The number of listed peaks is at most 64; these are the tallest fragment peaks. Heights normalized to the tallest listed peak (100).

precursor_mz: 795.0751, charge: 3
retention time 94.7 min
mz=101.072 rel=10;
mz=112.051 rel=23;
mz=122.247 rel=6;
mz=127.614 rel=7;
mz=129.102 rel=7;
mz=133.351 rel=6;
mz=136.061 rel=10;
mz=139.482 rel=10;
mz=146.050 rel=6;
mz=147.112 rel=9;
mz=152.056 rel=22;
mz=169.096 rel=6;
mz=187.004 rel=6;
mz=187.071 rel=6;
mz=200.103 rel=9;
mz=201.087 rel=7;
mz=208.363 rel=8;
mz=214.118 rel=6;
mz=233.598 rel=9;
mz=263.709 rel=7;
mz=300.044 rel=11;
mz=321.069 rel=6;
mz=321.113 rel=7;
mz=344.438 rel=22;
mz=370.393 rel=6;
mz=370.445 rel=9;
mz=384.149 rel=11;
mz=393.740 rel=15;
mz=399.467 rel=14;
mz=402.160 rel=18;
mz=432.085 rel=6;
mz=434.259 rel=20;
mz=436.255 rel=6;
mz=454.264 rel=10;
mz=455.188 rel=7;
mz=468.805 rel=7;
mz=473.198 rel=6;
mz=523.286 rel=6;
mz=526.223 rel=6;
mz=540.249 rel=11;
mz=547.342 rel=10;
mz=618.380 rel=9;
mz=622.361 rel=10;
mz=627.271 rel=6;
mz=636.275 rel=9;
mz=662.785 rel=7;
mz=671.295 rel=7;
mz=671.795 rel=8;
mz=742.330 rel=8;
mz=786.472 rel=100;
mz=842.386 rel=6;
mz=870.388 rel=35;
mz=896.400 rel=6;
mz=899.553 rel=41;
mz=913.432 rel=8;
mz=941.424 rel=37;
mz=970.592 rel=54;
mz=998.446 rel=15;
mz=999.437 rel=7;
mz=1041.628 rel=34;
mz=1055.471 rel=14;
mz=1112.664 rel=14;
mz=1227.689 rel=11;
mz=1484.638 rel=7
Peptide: GGGRPDMAQAGGTDAAALPAALTSVK
Posterior probability: 75%
Runners-up: none
Precursor neutral mass: 2382.203 Da
Explained peaks:
ion	m/z
y(8)	786.472
y(10)	970.592
y(9)	899.553
b(10)	941.424
b(9)	870.388
y(11)	1041.628
y(4)	434.259
b(11)	998.446
y(8)++	393.740
y(12)	1112.664
b(12)	1055.471
y(13)	1227.689
b(6)	540.249
imm. Q	101.072
y(5)	547.342
int PAALT	454.264
y(6)	618.380
int AQ	200.103
b(14)++	636.275
y(1)	147.112
b(8)	742.330
b(15)++	671.795
a(10)	913.432
b(15)-H2O++	662.785
y(1)-H2O	129.102
b(7)	671.295
b(17)	1484.638
b(14)-H2O++	627.271
int AAA	214.118
int DA	187.071
int PA	169.096

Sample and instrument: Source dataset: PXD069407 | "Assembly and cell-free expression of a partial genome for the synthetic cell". Recorded for this sample: material: cell-free expression reaction (PURE system); time: 16 h at 37 °C; extract: tryptic digest. Proteins were proteolysed with trypsin. For these measurements the instrument was Q Exactive.